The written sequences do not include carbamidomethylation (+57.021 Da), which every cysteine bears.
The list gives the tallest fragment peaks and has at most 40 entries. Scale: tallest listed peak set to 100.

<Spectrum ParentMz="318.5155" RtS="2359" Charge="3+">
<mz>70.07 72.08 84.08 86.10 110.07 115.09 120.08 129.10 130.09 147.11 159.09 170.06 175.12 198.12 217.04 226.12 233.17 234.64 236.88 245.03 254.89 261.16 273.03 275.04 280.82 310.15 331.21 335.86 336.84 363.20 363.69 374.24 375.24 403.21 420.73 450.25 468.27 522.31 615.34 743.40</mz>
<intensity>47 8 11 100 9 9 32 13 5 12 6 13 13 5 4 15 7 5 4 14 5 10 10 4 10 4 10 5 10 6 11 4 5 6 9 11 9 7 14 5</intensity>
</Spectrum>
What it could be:
* LPQFHGVR (99%)
Mods: none; Molecular formula: C44H68N14O10; Theoretical neutral mass: 952.5243 Da; Precursor mass error: +0.4 ppm; Cleavages seen: 6 of 7; Order not fixed by the main ion series: G6-V7
Matched peaks:
| m/z | ion |
|---|---|
| 86.10 | immonium L/I |
| 70.07 | immonium P |
| 120.08 | immonium F |
| 226.12 | internal PQ |
| 615.34 | y5 |
| 175.12 | y1 |
| 363.69 | y6-NH3(2+) |
| 280.82 | y7(3+) |
| 331.21 | y3 |
| 110.07 | immonium H |
| 420.73 | y7(2+) |
| 468.27 | y4 |
| 72.08 | immonium V |
| 234.64 | y4(2+) |
| 743.40 | y6 |
| 198.12 | internal PQ-CO |

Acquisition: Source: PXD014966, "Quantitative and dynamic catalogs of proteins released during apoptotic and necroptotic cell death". Species of origin: Homo sapiens. Recorded for this sample: time: 7 h; method: label-free. The digest was prepared with trypsin. The fragmentation method was HCD.